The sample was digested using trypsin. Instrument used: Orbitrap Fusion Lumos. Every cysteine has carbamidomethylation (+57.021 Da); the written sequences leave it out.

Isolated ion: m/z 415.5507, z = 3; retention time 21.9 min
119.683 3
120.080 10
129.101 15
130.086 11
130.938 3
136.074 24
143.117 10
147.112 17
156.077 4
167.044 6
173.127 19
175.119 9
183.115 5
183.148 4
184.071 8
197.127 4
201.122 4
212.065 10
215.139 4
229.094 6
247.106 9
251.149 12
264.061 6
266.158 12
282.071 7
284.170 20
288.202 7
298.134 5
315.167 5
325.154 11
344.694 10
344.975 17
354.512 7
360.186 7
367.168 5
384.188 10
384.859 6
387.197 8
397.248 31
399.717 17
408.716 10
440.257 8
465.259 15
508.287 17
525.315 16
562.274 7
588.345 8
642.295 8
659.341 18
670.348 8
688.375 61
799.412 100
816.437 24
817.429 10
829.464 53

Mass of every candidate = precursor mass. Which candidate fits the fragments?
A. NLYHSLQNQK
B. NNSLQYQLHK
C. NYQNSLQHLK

NNSLQYQLHK, option B. Tally of matched b and y ions: 1 for A, 10 for B and 3 for C.

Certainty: 99%
Assignments: 799.412 -> y(6)-NH3; 688.375 -> y(5); 397.248 -> y(3); 816.437 -> y(6); 136.074 -> immonium Y; 284.170 -> y(2); 173.127 -> int SL-CO; 508.287 -> y(4)-NH3; 147.112 -> y(1); 525.315 -> y(4); 465.259 -> y(7)++; 129.101 -> y(1)-H2O; 251.149 -> int LH; 266.158 -> y(2)-H2O; 130.086 -> y(1)-NH3; 212.065 -> b(2)-NH3; 344.694 -> y(5)++; 408.716 -> y(6)++; 229.094 -> b(2); 315.167 -> int NSL; 201.122 -> int SL